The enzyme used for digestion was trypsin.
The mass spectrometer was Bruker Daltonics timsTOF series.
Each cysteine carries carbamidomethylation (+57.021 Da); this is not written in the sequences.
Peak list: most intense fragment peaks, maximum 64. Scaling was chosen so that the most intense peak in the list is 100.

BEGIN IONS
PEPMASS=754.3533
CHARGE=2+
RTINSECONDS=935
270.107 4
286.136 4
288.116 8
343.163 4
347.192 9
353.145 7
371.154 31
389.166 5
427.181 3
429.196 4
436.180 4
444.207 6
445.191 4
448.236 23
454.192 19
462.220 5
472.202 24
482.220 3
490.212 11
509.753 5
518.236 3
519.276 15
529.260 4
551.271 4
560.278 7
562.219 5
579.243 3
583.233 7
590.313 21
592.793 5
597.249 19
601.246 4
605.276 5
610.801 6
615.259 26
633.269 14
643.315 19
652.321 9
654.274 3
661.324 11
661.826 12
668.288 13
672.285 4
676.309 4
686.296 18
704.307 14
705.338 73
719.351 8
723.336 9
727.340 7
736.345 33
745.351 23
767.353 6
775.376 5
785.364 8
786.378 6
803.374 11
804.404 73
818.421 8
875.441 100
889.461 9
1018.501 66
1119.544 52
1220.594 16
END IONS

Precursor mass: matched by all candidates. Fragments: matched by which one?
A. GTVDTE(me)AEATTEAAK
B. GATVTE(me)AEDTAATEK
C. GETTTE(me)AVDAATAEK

Chosen: C (GETTTE(me)AVDAATAEK). b and y ions with a match: 1 for A, 2 for B and 20 for C.

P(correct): 90%
Annotated peaks: 347.192 [y3+], 448.236 [y4+], 519.276 [y5+], 590.313 [y6+], 705.338 [y7+], 804.404 [y8+], 875.441 [y9+], 1018.501 [y10+], 509.753 [y10++], 1119.544 [y11+], 560.278 [y11++], 1220.594 [y12+], 610.801 [y12++], 661.324 [y13++], 288.116 [b3+], 389.166 [b4+], 490.212 [b5+], 633.269 [b6+], 704.307 [b7+], 803.374 [b8+], 551.271 [y11-H2O++], 652.321 [y13-H2O++], 270.107 [b3-H2O+], 371.154 [b4-H2O+], 472.202 [b5-H2O+], 615.259 [b6-H2O+], 686.296 [b7-H2O+], 785.364 [b8-H2O+], 462.220 [a5+], 605.276 [a6+], 676.309 [a7+], 775.376 [a8+], 745.351 [prec-H2O++], 286.136 [internal AVD], 429.196 [internal E(me)AVD], 661.826 [y13++ iso1]